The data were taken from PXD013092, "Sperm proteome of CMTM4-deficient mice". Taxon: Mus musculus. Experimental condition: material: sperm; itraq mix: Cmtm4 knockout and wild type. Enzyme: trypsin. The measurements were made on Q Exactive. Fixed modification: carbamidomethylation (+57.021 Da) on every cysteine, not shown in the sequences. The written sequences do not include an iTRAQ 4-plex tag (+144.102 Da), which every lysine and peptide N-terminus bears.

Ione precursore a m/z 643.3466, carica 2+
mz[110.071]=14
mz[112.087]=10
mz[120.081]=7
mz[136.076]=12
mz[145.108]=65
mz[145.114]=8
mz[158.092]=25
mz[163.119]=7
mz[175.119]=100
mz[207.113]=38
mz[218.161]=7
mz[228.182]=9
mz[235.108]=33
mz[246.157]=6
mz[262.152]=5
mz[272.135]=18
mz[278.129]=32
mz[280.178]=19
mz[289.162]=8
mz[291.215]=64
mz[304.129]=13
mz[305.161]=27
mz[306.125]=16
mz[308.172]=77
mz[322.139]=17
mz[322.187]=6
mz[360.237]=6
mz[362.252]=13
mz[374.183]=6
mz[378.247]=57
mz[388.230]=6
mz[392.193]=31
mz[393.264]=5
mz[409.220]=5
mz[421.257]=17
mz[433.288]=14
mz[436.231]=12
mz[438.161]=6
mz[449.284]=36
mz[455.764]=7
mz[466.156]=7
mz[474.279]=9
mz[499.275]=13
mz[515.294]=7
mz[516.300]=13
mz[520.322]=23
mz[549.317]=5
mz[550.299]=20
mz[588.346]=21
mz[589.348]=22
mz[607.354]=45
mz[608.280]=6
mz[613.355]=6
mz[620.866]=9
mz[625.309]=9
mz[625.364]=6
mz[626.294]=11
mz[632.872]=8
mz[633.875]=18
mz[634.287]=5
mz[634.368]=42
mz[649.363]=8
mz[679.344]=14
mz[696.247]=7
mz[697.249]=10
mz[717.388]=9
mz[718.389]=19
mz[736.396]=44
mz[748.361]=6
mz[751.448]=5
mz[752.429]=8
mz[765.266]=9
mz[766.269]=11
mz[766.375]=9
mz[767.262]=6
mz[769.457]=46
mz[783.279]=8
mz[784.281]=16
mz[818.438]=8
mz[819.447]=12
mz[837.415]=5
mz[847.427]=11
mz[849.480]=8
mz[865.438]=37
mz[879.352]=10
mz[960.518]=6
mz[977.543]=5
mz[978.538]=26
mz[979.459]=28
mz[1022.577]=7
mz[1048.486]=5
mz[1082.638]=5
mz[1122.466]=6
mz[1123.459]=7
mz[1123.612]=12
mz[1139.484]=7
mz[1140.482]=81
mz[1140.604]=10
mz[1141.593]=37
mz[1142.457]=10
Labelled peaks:
m/z 291.215: y1 +K
m/z 378.247: y2 +S
m/z 449.284: y3 +A
m/z 520.322: y4 +A
m/z 607.354: y5 +S
m/z 736.396: y6 +E
m/z 865.438: y7 +E
m/z 308.172: b1 +Y
m/z 421.257: b2 +I
m/z 550.299: b3 +E
m/z 679.344: b4 +E
m/z 766.375: b5 +S
m/z 837.415: b6 +A
m/z 360.237: y2-H2O
m/z 589.348: y5-H2O
m/z 718.389: y6-H2O
m/z 847.427: y7-H2O
m/z 960.518: y8-H2O
m/z 748.361: b5-H2O
m/z 280.178: a1
m/z 393.264: a2
m/z 136.076: imm. Y
m/z 145.108: intact tag
Shortlist:
#1 YIEESAASK 0.99
PTMs: only the fixed ones
Chemical formula: C51[13C]6H92N12[15N]2O19
Calculated mass: 1284.6805 Da
Precursor mass error: -1.5 ppm
Share of listed intensity explained: 35%
Cleavages seen: 8 of 8
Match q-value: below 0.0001
Protein: Mitochondrial proton/calcium exchanger protein (Letm1, Q9Z2I0)
Location: 597-605
Taxon: Mus musculus
Observed mass: 1284.679 Da